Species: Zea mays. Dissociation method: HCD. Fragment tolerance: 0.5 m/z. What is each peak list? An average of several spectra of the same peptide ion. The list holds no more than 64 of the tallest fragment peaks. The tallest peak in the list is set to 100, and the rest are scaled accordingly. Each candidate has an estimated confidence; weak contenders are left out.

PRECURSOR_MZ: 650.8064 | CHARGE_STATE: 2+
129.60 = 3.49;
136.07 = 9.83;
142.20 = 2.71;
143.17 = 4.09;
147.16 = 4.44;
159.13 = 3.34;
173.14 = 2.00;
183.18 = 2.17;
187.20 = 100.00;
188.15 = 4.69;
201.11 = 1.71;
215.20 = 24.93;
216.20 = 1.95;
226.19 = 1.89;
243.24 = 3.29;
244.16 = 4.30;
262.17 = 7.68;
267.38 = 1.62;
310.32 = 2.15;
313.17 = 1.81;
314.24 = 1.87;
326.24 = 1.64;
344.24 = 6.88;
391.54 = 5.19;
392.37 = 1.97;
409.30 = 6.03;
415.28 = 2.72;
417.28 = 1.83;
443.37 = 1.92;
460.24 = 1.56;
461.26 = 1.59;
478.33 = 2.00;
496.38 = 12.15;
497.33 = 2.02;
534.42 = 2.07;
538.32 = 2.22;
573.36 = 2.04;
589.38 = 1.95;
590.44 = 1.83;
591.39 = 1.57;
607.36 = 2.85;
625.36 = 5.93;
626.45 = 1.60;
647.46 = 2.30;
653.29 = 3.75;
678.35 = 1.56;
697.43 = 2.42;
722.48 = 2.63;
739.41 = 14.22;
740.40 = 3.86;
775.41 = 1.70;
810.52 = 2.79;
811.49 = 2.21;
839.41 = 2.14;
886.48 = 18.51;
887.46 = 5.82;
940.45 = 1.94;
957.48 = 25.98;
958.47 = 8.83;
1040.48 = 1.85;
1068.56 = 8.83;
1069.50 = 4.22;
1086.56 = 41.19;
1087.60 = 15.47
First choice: TLEAFNESFDK (prob. 0.99)
Monoisotopic mass: 1299.5983 Da
Peak labels:
- a2, 187.20
- y9, 1086.56
- y8, 957.48
- b2, 215.20
- y7, 886.48
- y9 13C, 1087.60
- y6, 739.41
- y4, 496.38
- y8 13C, 958.47
- y9-H2O, 1068.56
- y2, 262.17
- b3, 344.24
- y3, 409.30
- y5, 625.36
- y7 13C, 887.46
- y1, 147.16
- y2-H2O, 244.16
- y6 13C, 740.40
- y5-H2O, 607.36
- b4, 415.28
- a5, 534.42
- y4 13C, 497.33
- y5 13C, 626.45